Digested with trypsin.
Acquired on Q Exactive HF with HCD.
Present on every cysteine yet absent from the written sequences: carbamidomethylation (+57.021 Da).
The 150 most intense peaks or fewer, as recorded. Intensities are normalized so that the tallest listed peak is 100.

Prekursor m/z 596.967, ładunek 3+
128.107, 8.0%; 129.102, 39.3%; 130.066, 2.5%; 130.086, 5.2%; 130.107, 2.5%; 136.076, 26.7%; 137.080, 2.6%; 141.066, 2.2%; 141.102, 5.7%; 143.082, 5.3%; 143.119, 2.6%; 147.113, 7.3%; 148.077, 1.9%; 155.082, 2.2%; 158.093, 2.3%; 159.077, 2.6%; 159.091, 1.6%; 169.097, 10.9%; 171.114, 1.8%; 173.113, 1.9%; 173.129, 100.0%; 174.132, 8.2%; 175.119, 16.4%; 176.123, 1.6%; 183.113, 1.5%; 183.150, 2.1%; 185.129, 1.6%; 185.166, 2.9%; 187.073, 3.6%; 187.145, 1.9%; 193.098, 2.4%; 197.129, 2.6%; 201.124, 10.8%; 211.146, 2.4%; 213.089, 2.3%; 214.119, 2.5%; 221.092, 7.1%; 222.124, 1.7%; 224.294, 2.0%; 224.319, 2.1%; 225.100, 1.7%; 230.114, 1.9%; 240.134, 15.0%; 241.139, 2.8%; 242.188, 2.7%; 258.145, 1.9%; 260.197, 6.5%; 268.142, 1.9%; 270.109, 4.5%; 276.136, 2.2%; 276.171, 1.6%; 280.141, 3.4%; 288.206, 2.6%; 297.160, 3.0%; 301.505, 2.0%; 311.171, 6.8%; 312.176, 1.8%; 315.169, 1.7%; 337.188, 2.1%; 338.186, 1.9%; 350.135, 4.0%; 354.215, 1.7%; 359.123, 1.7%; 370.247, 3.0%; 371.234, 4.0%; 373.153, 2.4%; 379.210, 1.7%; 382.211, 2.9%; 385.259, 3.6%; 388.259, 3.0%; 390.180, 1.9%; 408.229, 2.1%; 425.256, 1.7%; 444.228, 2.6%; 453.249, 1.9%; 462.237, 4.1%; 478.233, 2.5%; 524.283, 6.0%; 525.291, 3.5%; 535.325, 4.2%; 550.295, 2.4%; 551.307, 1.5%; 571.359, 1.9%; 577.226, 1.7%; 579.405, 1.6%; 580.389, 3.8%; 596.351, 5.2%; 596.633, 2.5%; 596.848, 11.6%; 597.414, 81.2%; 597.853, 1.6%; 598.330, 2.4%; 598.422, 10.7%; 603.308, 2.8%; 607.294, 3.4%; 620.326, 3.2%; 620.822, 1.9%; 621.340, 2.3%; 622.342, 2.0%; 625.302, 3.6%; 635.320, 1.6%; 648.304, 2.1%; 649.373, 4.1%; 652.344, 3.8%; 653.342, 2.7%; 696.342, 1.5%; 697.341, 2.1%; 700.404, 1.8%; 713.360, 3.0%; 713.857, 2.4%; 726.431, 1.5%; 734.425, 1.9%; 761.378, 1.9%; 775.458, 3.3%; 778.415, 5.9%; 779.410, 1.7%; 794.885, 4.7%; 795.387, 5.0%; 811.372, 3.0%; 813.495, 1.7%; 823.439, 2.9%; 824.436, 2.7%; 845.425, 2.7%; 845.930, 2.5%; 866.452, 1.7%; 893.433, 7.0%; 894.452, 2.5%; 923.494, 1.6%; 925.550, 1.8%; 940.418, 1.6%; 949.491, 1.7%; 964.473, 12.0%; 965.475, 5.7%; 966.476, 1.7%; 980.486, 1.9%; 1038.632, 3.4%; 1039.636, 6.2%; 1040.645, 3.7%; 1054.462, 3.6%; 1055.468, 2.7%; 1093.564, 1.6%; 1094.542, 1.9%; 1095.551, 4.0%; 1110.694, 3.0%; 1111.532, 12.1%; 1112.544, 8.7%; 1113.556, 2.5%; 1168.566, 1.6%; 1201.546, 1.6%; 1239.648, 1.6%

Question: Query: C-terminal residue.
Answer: Lysine, written K.

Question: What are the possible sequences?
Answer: SIYGEKFADENFQIK (confidence 0.85); SIYGEKFADENFQLK (confidence 0.15)
I/L variants: identical fragment masses.

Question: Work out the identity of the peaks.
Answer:
mz,ion
129.102,y1-H2O
130.086,y1-NH3
130.107,y1-H2O 13C
136.076,immonium Y
137.080,immonium Y 13C
147.113,y1
159.077,GE-CO internal
173.129,a2
174.132,a2 13C
183.113,b2-H2O
187.073,GE internal
193.098,YG-CO internal
201.124,b2
221.092,YG internal
240.134,EK-H2O internal
241.139,EK-H2O internal 13C
242.188,y2-H2O
258.145,EK internal
260.197,y2
276.136,FQ internal
276.171,KF internal
315.169,GEK internal
350.135,YGE internal
359.123,DEN internal
370.247,y3-H2O
371.234,y3-NH3
388.259,y3
390.180,NFQ internal
462.237,GEKF internal
478.233,YGEK internal
535.325,y4
620.326,y10 2+
620.822,y10 2+ 13C
649.373,y5
713.360,y12 2+
713.857,y12 2+ 13C
761.378,y6-NH3
778.415,y6
794.885,y13 2+
795.387,y13 2+ 13C
893.433,y7
964.473,y8
965.475,y8 13C
966.476,y8 13C2
1111.532,y9
1112.544,y9 13C
1113.556,y9 13C2
1239.648,y10
Likely interfering peptide: AAAPAPAAAAAPAAAQAPKLEVSPLR/4 at m/z 596.09, with b2 143.082, y1 175.119, b3 214.119, y2 288.206, b4 311.171, b5 382.211, y3 385.259, b7 550.295, y5 571.359, b8 621.340, y6 700.404, y9 1038.632